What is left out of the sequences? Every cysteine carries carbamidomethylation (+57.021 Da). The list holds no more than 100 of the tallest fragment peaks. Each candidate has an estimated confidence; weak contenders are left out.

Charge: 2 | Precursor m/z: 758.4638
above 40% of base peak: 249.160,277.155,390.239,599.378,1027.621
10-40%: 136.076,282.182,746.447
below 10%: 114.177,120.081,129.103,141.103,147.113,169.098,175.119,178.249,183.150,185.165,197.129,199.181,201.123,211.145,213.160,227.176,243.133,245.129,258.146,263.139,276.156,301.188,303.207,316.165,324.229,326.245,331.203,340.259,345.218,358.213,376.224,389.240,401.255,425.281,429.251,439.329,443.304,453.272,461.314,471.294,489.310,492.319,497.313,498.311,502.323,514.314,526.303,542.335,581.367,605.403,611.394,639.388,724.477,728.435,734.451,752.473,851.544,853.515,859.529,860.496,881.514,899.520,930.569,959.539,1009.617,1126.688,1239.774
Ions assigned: 147.113 is y1 +K, 276.156 is y2 +E, 389.240 is y3 +L, 502.323 is y4 +L, 599.378 is y5 +P, 746.447 is y6 +F, 859.529 is y7 +I, 930.569 is y8 +A, 1027.621 is y9 +P, 514.314 is y9 2+, 1126.688 is y10 +V, 1239.774 is y11 +L, 277.155 is b2 +YI, 390.239 is b3 +L, 489.310 is b4 +V, 129.103 is y1-H2O, 258.146 is y2-H2O, 581.367 is y5-H2O, 728.435 is y6-H2O, 1009.617 is y9-H2O, 471.294 is b4-H2O, 639.388 is b6-H2O, 752.473 is b7-H2O, 249.160 is a2, 461.314 is a4, 141.103 is int PA-CO, 169.098 is int PA, 183.150 is int PL-CO, 185.165 is int LV-CO, 197.129 is int VP, 199.181 is int IL-CO, 211.145 is int PL, 213.160 is int LV, 227.176 is int IL, 243.133 is int LE, 245.129 is int FP, 282.182 is int PAI, 324.229 is int PLL, 326.245 is int ILV, 358.213 is int IFP, 429.251 is int PAIF, 453.272 is int PLLE, 526.303 is int PAIFP, 120.081 is imm F, 136.076 is imm Y
Call: YILVPAIFPLLEK
Confidence in the match: secure
Other candidates: nothing close
PTMs: none
Elemental formula: C77H122N14O17
Explained intensity: 90%
Bonds covered: 11 of 12
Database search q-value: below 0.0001
Neutral mass: 1514.913 Da

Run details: The biological source of the sample is Moorella thermoacetica ATCC 39073. The sample: strain: ATCC 39073. Digestion protease: trypsin. Fragmentation by HCD; spectra measured on Orbitrap Fusion Lumos.